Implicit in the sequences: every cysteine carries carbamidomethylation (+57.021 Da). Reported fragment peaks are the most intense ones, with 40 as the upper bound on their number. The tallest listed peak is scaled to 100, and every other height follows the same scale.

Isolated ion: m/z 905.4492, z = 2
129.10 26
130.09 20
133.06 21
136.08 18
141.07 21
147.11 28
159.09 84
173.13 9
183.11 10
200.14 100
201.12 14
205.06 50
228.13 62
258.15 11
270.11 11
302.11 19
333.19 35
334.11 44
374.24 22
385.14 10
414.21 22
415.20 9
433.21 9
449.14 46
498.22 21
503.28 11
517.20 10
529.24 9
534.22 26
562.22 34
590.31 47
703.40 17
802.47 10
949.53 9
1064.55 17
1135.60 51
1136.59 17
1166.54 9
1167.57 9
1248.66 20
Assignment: M[Oxidation]GEDLIADFVISEVQK (confidence 99%)
Mods: oxidation on M1 | Calculated monoisotopic mass: 1808.8866 Da | Bond coverage: 13 of 15 | Source protein: Glycosyl transferase family 1 domain-containing protein (SMACR_05699, A0A8S8ZNX9) | Taxon: Sordaria macrospora
Fragment assignments: {"VQ-28 internal": 200.14, "VQ internal": 228.13, "y10": 1135.60, "b2": 205.06, "y5": 590.31, "b4": 449.14, "b3": 334.11, "b5": 562.22, "y1": 147.11, "a5": 534.22, "y1-18": 129.10, "y3": 374.24, "b5-64": 498.22, "b2-64": 141.07, "y1-17": 130.09, "y11": 1248.66, "y9": 1064.55, "y6": 703.40, "IS internal": 201.12, "b3-64": 270.11, "y4": 503.28, "y2-17": 258.15, "b4-64": 385.14, "IS-18 internal": 183.11, "y7": 802.47, "ADFV internal": 433.21, "y8": 949.53, "IS-28 internal": 173.13}

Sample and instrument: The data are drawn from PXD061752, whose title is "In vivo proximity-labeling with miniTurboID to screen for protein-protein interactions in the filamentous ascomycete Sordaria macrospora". The analysed material came from Sordaria macrospora. Protein digestion was performed with trypsin. Instrument: Q Exactive HF. These are deconvoluted peaks, so an ion of higher charge, the precursor included, can appear at its 1+ m/z.